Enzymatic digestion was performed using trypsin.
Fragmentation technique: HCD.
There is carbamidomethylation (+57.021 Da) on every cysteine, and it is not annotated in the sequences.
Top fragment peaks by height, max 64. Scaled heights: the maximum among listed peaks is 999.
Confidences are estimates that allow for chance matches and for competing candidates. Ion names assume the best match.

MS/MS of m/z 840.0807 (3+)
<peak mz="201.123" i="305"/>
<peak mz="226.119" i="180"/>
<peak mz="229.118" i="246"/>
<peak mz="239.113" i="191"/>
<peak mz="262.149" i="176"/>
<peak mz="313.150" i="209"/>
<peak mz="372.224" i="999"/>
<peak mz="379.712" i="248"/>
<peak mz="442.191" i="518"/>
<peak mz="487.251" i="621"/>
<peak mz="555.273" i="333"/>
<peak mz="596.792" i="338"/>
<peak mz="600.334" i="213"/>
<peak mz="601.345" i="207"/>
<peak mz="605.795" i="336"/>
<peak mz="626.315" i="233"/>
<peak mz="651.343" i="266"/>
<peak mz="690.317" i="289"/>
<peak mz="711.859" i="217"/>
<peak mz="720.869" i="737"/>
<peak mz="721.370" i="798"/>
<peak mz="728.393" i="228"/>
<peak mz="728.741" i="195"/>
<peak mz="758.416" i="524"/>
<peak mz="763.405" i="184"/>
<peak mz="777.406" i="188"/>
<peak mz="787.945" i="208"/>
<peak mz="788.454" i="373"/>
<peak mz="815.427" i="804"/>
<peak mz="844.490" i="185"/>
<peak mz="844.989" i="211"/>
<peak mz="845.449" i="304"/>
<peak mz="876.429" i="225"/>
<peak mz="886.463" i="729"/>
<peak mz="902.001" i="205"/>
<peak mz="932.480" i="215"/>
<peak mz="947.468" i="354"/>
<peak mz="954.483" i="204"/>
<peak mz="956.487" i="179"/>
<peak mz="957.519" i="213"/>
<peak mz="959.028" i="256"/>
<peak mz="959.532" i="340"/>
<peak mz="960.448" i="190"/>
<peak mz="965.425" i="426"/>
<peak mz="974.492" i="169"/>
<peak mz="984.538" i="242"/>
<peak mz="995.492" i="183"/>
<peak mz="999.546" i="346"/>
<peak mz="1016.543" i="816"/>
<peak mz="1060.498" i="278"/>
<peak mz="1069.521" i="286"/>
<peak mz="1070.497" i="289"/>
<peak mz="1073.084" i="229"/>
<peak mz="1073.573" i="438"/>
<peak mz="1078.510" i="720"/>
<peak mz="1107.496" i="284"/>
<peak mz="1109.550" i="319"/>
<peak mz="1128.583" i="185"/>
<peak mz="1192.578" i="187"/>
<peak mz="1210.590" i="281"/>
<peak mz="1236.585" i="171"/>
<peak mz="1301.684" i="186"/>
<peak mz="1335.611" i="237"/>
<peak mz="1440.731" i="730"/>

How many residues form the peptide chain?
A total of 23 residues.

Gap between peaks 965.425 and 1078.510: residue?
gap=113.085; residue=leucine or isoleucine (L/I); residue mass=113.084

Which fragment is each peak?
201.12 a2+, 229.12 b2+, 313.15 int(PSQ), 372.22 y3+, 442.19 int(PSQE), 487.25 y4+, 555.27 int(PSQEL), 600.33 y5+, 626.32 int(PSQELA), 711.86 y13-H2O++, 720.87 y13++, 721.37 y13++ 13C, 728.39 y6+, 777.41 y14++, 815.43 y7+, 886.46 y8+, 965.43 b9+, 999.55 y9+, 1060.50 b10-H2O+, 1078.51 b10+, 1128.58 y10+, 1440.73 y13+

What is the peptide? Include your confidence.
* N(deam)LESSTGFQIPSQELASQIDPQK (probable, 95%)

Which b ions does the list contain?
b2, b9 and b10.

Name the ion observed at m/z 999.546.
m/z 999.546 is identified as y9+, representing the last 9 residues (LASQIDPQK), charge 1+.

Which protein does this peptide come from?
Zinc finger protein 281 (ZNF281, Q9Y2X9), residues 796 to 818.